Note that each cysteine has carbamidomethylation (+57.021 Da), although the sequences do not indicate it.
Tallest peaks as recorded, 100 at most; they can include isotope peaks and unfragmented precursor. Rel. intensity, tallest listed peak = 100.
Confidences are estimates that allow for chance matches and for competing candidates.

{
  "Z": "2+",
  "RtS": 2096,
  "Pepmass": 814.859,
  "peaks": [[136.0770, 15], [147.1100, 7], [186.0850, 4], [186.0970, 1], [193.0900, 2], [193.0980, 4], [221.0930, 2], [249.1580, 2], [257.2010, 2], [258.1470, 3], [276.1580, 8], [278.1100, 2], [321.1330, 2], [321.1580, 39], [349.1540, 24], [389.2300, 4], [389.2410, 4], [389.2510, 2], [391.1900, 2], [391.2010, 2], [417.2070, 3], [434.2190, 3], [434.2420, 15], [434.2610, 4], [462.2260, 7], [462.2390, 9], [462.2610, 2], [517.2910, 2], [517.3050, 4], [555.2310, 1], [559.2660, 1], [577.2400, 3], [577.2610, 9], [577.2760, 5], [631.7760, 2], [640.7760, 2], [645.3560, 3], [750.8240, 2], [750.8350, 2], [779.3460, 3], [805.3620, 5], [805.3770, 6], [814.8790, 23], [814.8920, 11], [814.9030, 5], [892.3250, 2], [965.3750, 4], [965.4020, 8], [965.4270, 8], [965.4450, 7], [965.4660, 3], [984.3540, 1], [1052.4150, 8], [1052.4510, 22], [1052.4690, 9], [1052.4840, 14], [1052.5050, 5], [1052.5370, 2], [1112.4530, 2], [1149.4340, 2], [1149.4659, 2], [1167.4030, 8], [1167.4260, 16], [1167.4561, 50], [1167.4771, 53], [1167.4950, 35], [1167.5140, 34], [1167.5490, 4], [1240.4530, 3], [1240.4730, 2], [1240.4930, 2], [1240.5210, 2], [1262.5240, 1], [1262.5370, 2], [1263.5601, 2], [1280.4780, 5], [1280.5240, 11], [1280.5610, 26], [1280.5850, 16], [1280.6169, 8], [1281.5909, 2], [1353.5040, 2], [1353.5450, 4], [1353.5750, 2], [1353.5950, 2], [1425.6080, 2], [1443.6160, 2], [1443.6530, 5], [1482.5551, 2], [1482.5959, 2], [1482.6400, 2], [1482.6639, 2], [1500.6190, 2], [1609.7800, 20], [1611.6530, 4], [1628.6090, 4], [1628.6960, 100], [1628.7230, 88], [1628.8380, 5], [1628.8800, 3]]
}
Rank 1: AGGYIDSCCQQLEK - 99%
Mods: only the fixed ones; Chemical formula: C66H105N19O25S2; Theoretical neutral mass: 1627.6970 Da; Explained intensity: 43%; Backbone bonds with an ion: 13 of 13; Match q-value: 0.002; Neutral mass: 1627.703 Da; Specificity: one end was not made by the enzyme; Stretches of unproven order: none
Assigned peaks:
* 136.0770 = Y immonium
* 147.1100 = y1
* 186.0850 = b3
* 258.1470 = y2-H2O
* 276.1580 = y2
* 321.1580 = a4
* 349.1540 = b4
* 389.2410 = y3
* 434.2420 = a5
* 462.2390 = b5
* 517.3050 = y4
* 577.2610 = b6
* 631.7760 = y10-H2O++
* 640.7760 = y10++
* 645.3560 = y5
* 750.8240 = y12++
* 779.3460 = y13++
* 805.3770 = y6
* 965.4270 = y7
* 984.3540 = b9
* 1052.4510 = y8
* 1149.4659 = y9-H2O
* 1167.4771 = y9
* 1240.4730 = b11
* 1262.5370 = y10-H2O
* 1280.5610 = y10
* 1353.5450 = b12
* 1425.6080 = y11-H2O
* 1443.6160 = y11
* 1482.5959 = b13
* 1482.6400 = y12-H2O
* 1500.6190 = y12
* 1628.6960 = parent

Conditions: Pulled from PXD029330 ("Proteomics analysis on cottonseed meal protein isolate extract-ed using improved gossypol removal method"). The analysed material came from Gossypium hirsutum. Recorded for this sample: material: cottonseed meal protein isolate; treatment: gossypol removal (phosphoric acid in ethanol). Enzyme: trypsin. The instrument used was TripleTOF 6600.